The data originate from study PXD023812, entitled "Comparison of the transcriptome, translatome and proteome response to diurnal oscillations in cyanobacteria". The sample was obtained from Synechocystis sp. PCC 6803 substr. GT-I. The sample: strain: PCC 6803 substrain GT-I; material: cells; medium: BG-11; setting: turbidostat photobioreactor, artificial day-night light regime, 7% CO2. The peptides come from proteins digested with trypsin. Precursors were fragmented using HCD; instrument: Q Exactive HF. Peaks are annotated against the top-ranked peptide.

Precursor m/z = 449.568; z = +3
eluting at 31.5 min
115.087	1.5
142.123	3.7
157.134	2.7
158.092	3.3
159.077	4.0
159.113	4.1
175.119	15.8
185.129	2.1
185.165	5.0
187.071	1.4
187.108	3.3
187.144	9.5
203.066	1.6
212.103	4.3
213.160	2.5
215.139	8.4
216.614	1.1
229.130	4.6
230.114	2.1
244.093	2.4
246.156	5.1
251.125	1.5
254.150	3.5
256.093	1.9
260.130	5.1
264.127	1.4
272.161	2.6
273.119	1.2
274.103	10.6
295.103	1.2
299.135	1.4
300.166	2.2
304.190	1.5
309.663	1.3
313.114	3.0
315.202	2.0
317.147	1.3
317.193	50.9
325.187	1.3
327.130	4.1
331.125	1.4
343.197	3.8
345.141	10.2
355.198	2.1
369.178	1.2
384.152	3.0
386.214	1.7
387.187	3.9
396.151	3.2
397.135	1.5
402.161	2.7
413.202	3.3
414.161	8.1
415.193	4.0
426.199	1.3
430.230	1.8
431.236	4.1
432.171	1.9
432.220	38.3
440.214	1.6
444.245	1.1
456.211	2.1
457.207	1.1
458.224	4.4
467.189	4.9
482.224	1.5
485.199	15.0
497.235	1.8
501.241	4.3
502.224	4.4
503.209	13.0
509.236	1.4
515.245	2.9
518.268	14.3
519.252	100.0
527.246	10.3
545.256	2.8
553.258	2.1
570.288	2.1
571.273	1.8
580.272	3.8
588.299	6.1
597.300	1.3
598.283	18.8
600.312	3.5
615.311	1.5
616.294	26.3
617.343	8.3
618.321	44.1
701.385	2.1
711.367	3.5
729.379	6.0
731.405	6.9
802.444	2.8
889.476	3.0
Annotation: y(1) +R = 175.119; y(2) +A = 246.156; y(3) +A = 317.193; y(4) +N[Deamidated] = 432.220; y(4)(2+) = 216.614; y(5) +S = 519.252; y(5)(2+) = 260.130; y(6) +V = 618.321; y(6)(2+) = 309.663; y(7) +I = 731.405; y(8) +A = 802.444; y(9) +S = 889.476; b(2) +IT = 215.139; b(3) +G = 272.161; b(4) +N[Deamidated] = 387.187; b(5) +A = 458.224; b(6) +S = 545.256; b(7) +A = 616.294; b(8) +I = 729.379; y(1)-NH3 = 158.092; y(2)-NH3 = 229.130; y(3)-NH3 = 300.166; y(4)-NH3 = 415.193; y(5)-H2O = 501.241; y(5)-NH3 = 502.224; y(5)-H2O(2+) = 251.125; y(6)-H2O = 600.312; b(3)-H2O = 254.150; b(4)-H2O = 369.178; b(5)-H2O = 440.214; b(6)-H2O = 527.246; b(7)-H2O = 598.283; b(8)-H2O = 711.367; a(2) = 187.144; a(5) = 430.230; a(7) = 588.299; a(8) = 701.385; int AI-CO = 157.134; int TG = 159.077; int VS-CO = 159.113; int AI = 185.129; int IV-CO = 185.165; int N[Deamidated]A = 187.071; int VS = 187.108; int SN[Deamidated] = 203.066; int ASA-H2O = 212.103; int IV = 213.160; int ASA = 230.114; int GN[Deamidated]A = 244.093; int TGN[Deamidated]-H2O = 256.093; int TGN[Deamidated] = 274.103; int GN[Deamidated]AS = 331.125; int ASAI = 343.197; int TGN[Deamidated]A = 345.141
Match: ITGN[Deamidated]ASAIVSN[Deamidated]AAR, probability 0.99
Mods: deamidation on N4 and deamidation on N11
Chemical formula: C55H95N17O22
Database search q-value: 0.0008
Protein match: C-phycocyanin beta subunit (cpcB, Q54714)
Residues: 44-57
Observed mass: 1345.682 Da
Residues whose order the peaks leave open: I1-T2